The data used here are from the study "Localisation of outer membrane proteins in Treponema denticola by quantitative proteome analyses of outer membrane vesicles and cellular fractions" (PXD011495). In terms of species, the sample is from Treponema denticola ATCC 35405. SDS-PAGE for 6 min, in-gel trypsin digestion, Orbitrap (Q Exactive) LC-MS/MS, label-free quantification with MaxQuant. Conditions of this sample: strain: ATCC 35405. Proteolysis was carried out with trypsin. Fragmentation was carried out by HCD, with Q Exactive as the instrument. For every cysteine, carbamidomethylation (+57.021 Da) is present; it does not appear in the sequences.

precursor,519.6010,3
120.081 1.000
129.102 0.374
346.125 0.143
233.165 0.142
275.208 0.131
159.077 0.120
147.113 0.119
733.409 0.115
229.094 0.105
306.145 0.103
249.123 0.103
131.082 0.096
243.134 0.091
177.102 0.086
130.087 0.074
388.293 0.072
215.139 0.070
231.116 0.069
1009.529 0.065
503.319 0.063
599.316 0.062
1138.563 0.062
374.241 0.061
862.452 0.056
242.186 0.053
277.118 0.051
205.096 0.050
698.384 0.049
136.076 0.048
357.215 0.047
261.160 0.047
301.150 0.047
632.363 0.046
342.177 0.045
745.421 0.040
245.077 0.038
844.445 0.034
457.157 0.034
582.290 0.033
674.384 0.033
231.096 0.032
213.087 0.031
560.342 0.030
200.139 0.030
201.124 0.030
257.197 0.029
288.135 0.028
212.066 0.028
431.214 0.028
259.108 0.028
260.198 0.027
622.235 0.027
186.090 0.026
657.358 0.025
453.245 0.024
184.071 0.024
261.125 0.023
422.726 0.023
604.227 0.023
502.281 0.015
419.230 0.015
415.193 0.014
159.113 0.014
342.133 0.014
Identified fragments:
120.081,imm(F)
129.102,y1-18
130.087,y1-17
131.082,a2
147.113,y1
159.077,b2
177.102,internal-GF-28
205.096,internal-GF
213.087,internal-ET-18
215.139,internal-IE-28
231.096,internal-ET
233.165,internal-FI-28
242.186,internal-IK
243.134,internal-IE
245.077,internal-ED
249.123,internal-EF-28
257.197,y2-18
259.108,internal-EF-18
261.160,internal-FI
275.208,y2
277.118,internal-EF
288.135,b3-18
306.145,b3
346.125,internal-TED
357.215,internal-DIK
388.293,y3
419.230,b4
422.726,y7-18^2+
503.319,y4
632.363,y5
733.409,y6
844.445,y7-18
862.452,y7
1009.529,y8
1138.563,y9
Proposed sequence: TGFIEFETEDIKK [firm]
Modifications: none
Elemental formula: C71H109N15O24
Calculated monoisotopic mass: 1555.7770 Da
Explained intensity: 78%
Backbone bonds with an ion: 11 of 12
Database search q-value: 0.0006
Source protein: DUF4349 domain-containing protein (TDE_2679, Q73J96)
Neutral mass: 1555.781 Da
Residues the ladder does not order: T1-G2